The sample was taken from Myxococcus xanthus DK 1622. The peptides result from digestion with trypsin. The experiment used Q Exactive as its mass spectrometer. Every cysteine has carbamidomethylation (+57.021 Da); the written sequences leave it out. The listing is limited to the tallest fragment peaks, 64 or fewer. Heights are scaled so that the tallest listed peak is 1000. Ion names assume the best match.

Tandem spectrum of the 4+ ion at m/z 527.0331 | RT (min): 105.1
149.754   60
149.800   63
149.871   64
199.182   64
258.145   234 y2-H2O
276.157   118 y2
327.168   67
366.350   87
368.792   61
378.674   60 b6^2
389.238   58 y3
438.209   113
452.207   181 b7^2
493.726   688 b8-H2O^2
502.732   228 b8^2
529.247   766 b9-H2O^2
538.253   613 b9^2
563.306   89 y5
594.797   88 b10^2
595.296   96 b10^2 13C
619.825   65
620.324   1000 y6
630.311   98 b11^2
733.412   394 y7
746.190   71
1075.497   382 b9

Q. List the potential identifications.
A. DRHAEFFTALALLGSSIEK (prob. 99%)